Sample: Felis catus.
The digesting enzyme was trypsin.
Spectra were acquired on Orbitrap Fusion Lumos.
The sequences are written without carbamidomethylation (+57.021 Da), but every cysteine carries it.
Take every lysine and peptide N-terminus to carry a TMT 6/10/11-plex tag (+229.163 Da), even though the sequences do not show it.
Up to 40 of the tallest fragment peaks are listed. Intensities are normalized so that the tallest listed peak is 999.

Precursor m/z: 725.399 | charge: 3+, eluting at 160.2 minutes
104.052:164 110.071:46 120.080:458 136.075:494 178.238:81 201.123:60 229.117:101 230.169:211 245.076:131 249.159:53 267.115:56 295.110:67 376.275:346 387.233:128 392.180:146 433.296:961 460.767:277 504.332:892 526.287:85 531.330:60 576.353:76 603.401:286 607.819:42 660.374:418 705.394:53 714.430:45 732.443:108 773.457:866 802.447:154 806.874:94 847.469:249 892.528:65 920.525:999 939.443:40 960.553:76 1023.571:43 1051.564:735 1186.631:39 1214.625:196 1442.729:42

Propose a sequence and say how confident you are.
TSLELFMYLN(deam)EVAGK
Confidence in the match: very high

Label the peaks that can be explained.
imm M 104.052
imm F 120.080
imm Y 136.075
int(SL) 201.123
int(LN(deam)) 229.117
tag ion 230.169
int(N(deam)E) 245.076
int(MY-CO) 267.115
int(MY) 295.110
y1+ 376.275
int(YLN(deam)) 392.180
y2+ 433.296
y3+ 504.332
b3+ 531.330
y4+ 603.401
b4+ 660.374
y5-H2O+ 714.430
y5+ 732.443
b5+ 773.457
y6+ 847.469
a6+ 892.528
b6+ 920.525
y7+ 960.553
a7+ 1023.571
b7+ 1051.564
a8+ 1186.631
b8+ 1214.625
b10+ 1442.729

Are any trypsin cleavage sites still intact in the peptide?
No.

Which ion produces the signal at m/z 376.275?
Assignment for m/z 376.275: y1+, i.e. the last residue (K), charge 1+.